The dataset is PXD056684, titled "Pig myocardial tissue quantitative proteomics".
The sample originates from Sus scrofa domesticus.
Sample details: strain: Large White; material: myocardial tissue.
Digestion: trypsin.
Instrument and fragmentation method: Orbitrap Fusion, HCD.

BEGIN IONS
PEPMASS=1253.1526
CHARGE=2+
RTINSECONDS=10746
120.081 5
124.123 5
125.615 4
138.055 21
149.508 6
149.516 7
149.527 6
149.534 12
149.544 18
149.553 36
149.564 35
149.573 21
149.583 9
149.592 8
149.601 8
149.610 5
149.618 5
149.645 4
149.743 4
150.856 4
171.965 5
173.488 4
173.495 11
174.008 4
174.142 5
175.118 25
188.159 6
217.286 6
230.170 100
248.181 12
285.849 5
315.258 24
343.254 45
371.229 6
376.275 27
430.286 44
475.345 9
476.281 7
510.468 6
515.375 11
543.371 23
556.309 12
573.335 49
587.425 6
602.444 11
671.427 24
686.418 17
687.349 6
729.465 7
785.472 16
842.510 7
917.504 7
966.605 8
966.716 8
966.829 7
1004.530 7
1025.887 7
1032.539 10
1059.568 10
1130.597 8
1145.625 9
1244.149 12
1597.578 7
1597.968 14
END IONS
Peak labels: 175.12 y1; 476.28 y4; 573.34 y5; 686.42 y6; 842.51 y8; 1059.57 y10; 1130.60 y11; 343.25 b1; 430.29 b2; 543.37 b3; 671.43 b4; 785.47 b5; 1032.54 b7; 1145.63 b8; 556.31 y5-NH3; 315.26 a1; 515.38 a3; 1244.15 precursor-H2O++; 230.17 intact tag
Peptide matches:
1. [TMT6plex]-LSLQNC[Carbamidomethyl]SLTEAGC[Carbamidomethyl]GVLPSTLR [99%]
Elemental formula: C102[13C]4H182N29[15N]O35S2
Theoretical neutral mass: 2504.2930 Da
Backbone bonds with an ion: 14 of 20
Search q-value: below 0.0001
Order taken from the database: C6-S7, T9-E10, G12-C13, G14-V15, S18-L20